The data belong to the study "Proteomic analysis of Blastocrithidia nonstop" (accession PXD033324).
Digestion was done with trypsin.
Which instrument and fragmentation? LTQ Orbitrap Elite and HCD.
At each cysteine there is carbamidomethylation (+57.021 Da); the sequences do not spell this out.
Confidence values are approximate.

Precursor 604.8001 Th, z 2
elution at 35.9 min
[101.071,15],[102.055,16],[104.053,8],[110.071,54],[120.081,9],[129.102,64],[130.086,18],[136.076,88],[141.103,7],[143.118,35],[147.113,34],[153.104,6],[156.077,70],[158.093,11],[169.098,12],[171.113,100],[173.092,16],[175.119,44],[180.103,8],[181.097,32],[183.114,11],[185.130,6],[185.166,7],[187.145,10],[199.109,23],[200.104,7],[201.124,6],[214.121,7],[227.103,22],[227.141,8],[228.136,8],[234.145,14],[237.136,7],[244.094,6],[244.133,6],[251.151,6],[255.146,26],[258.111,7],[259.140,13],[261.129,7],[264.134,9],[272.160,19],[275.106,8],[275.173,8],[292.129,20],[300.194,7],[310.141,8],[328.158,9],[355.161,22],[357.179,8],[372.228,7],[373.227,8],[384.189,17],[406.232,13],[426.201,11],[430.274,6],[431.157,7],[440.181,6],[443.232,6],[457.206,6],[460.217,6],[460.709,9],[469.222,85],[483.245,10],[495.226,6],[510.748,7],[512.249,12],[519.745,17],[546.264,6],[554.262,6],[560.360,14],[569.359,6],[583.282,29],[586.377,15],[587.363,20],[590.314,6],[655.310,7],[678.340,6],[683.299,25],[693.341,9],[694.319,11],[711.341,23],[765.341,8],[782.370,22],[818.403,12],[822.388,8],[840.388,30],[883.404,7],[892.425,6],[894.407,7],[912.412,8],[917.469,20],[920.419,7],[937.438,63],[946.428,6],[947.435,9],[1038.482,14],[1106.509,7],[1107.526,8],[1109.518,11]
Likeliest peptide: VATPEQAQEVH
ID confidence: 99%
Mods: none | Precursor error: +1.9 ppm | Intensity explained: 54% | Bond coverage: 10 of 10 | Termini: one end was not made by the enzyme | Order not fixed by the main ion series: none
Peak assignments: y1+ at 156.08, y2+ at 255.15, y3+ at 384.19, y4+ at 512.25, y5+ at 583.28, y6+ at 711.34, y7+ at 840.39, y8+ at 937.44, y8++ at 469.22, y9+ at 1038.48, y9++ at 519.75, y10+ at 1109.52, b2+ at 171.11, b3+ at 272.16, y2-H2O+ at 237.14, y4-NH3+ at 495.23, y6-H2O+ at 693.34, y6-NH3+ at 694.32, y8-NH3+ at 920.42, y8-H2O++ at 460.22, y8-NH3++ at 460.71, y9-H2O++ at 510.75, y10-H2O++ at 546.26, b2-H2O+ at 153.10, a2+ at 143.12, int AT at 173.09, int TP-H2O at 181.10, int TP at 199.11, int QA at 200.10, int PE at 227.10, int PEQ at 355.16, int QEV at 357.18, int PEQA at 426.20, int EQAQ at 457.21, int PEQAQE at 683.30, immonium Q at 101.07, immonium E at 102.06, immonium H at 110.07